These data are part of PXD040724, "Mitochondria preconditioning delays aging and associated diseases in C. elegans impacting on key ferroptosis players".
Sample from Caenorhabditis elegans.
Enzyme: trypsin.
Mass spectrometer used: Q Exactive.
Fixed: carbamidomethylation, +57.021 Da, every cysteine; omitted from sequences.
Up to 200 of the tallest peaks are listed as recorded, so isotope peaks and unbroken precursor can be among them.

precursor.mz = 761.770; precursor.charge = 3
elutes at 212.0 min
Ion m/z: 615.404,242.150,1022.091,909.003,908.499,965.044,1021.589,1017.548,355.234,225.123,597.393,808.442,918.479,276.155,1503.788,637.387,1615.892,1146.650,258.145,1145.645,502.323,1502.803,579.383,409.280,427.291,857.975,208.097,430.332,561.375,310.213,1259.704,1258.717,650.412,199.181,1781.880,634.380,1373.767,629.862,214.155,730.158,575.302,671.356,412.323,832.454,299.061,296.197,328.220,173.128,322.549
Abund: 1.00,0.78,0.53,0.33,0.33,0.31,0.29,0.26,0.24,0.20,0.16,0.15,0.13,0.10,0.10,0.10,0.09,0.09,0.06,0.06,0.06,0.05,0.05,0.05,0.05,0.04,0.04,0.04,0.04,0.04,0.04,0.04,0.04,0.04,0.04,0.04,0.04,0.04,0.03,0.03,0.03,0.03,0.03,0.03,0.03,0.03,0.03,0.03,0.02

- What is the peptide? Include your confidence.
  LQIITVIEDLKVSVDDLIEK
Assignment confidence: 0.99

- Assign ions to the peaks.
  214.155 a(2), 225.123 b(2)-NH3, 242.150 b(2), 258.145 y(2)-H2O, 276.155 y(2), 310.213 int IIT-H2O, 328.220 int IIT, 355.234 b(3), 427.291 int IITV, 502.323 y(4), 629.862 y(11)^2, 808.442 y(14)^2, 857.975 y(15)^2, 908.499 y(16)^2, 909.003 y(16)^2+i, 918.479 y(8), 965.044 y(17)^2, 1017.548 y(9), 1021.589 y(18)^2, 1022.091 y(18)^2+i, 1145.645 y(10), 1258.717 y(11), 1373.767 y(12), 1502.803 y(13), 1615.892 y(14)

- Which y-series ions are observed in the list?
  y2, y4, y8, y9, y10, y11, y12, y13, y14, y15, y16, y17 and y18.

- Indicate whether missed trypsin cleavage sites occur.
  Missed cleavages: 1; C-terminal to K11.

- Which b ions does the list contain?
  b2 and b3.